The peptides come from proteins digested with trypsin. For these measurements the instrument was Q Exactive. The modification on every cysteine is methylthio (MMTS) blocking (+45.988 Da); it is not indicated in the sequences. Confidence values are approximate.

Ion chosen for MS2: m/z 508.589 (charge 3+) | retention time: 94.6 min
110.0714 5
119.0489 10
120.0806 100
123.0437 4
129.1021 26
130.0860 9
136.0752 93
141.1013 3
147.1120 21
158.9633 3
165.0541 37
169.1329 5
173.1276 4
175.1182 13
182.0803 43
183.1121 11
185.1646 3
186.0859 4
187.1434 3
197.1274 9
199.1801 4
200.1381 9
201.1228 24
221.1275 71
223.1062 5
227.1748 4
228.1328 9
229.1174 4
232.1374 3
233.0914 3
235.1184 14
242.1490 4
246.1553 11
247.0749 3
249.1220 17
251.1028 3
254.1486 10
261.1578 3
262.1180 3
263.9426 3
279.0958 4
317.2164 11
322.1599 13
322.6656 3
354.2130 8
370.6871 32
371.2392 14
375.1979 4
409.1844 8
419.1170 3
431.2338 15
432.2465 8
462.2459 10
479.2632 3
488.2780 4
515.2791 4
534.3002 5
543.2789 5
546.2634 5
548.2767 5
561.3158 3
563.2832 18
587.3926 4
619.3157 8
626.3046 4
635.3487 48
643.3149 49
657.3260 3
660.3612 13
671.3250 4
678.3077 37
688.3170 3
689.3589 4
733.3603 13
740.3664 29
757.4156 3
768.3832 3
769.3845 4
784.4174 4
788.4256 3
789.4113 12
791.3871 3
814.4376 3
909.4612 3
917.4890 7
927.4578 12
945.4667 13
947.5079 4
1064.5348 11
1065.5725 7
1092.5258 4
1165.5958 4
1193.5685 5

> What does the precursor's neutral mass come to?
Mass (neutral) 1522.745 Da, computed as (m/z − 1.00728) × 3.

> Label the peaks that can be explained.
m/z 147.1120: y1
m/z 317.2164: y3
m/z 432.2465: y4
m/z 563.2832: y5
m/z 678.3077: y6
m/z 791.3871: y7
m/z 548.2767: b5
m/z 619.3157: b6
m/z 733.3603: b7
m/z 129.1021: y1-18
m/z 130.0860: y1-17
m/z 546.2634: y5-17
m/z 120.0806: imm. F

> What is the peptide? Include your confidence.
{"KNTFGANIDMDGIK": 0.99}
Likely also present: LNPHINVVTYPVR, 3+, precursor 507.96. Ions: y1 175.1182, b2 228.1328, y3 371.2392, b4 462.2459, y4 534.3002, y5 635.3487